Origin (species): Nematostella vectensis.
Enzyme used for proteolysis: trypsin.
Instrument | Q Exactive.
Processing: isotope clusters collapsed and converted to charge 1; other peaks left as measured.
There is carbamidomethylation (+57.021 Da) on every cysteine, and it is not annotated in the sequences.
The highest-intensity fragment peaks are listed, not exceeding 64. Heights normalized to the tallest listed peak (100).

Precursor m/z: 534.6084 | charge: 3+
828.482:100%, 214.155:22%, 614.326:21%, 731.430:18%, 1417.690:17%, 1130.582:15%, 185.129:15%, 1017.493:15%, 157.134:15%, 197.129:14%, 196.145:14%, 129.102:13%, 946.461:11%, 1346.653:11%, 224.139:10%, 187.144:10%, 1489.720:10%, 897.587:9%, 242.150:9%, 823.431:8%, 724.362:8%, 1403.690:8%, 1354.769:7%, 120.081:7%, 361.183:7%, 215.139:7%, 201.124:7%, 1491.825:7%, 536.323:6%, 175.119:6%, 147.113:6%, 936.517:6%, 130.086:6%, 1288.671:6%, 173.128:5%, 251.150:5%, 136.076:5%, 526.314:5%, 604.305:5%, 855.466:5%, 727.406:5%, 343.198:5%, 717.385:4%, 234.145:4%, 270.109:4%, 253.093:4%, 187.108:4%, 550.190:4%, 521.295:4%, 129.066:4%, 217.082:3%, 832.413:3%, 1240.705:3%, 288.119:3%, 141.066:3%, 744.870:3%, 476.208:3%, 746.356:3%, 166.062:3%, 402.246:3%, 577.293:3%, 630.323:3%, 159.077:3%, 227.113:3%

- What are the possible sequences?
  * LAASELANDIKDGER: almost certain, 99%

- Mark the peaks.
  157.13  a2
175.12  y1
185.13  b2
270.11  int(ASE-18)
288.12  int(ASE)
343.20  b4
361.18  y3
476.21  y4
604.31  y5
630.32  y11^2
717.39  y6
744.87  y14^2
832.41  y7
946.46  y8
1017.49  y9
1130.58  y10
1346.65  y12
1417.69  y13

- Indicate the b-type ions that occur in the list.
  b2 and b4.

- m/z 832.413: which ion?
  The ion y7 accounts for m/z 832.413: the last 7 residues (DIKDGER), charge 1+.

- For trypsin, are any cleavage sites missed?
  Number missed: 1, directly after K11.

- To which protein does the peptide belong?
  HP domain-containing protein (NEMVEDRAFT_v1g203827, A7RY13), residues 287 to 301.